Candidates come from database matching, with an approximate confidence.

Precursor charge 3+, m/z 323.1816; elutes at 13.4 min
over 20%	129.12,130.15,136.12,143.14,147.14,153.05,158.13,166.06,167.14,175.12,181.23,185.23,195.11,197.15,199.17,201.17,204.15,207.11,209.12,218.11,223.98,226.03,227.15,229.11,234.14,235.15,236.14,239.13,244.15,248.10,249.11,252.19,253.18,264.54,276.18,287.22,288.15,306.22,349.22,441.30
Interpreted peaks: 175.12 = y1 +R | 158.13 = y1-17 | 185.23 = a2
Suggested sequence: LVSEHVQR (confidence 0.35)
Neutral mass: 966.523 Da

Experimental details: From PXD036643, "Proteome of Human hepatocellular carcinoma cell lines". Source organism: Homo sapiens. Recorded for this sample: run type: fraction series; strain: HCCLM3; material: cultured cells; health: hepatocellular carcinoma; medium: DMEM with 10% fetal bovine serum; extract: whole-cell lysate tryptic peptides, high-pH reversed-phase fractionated; fraction: 3. The proteins had been digested by trypsin. Instrument and fragmentation method: Q Exactive HF, HCD. Fragment tolerance: 0.5 m/z.